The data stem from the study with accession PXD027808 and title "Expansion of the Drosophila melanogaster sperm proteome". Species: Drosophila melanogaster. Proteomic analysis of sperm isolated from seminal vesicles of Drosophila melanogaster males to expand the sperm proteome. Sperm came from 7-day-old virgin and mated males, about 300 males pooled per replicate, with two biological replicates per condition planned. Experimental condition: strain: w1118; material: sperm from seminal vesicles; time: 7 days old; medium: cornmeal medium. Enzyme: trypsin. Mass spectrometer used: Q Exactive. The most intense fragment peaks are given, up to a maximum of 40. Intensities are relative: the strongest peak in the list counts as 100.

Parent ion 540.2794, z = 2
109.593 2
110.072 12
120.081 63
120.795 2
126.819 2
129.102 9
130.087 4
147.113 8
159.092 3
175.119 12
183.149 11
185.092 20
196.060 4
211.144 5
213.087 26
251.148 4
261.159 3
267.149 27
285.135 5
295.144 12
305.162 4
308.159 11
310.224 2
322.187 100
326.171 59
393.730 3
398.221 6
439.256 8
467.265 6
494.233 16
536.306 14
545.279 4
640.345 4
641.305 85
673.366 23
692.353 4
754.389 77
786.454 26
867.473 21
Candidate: DPLLFGDFR (99%)
Modified residues: none
Elemental formula: C51H74N12O14
Calculated mass: 1078.5447 Da
Explained intensity: 74%
Neutral mass: 1078.544 Da
Order not fixed by the main ion series: D1-P2, G6-D7
Ion assignments: imm. F 120.081; y(1) 175.119; internal-PL-CO 183.149; a(2) 185.092; internal-PL 211.144; b(2) 213.087; internal-LF 261.159; y(2)-NH3 305.162; b(3)-H2O 308.159; y(2) 322.187; b(3) 326.171; b(4) 439.256; y(4) 494.233; y(5) 641.305; y(6) 754.389; y(7) 867.473
Likely interfering peptide: FFLHFLEK/2 at m/z 540.80, with y(1) 147.113; b(2) 295.144; y(4) 536.306; y(5) 673.366; b(5) 692.353; y(6) 786.454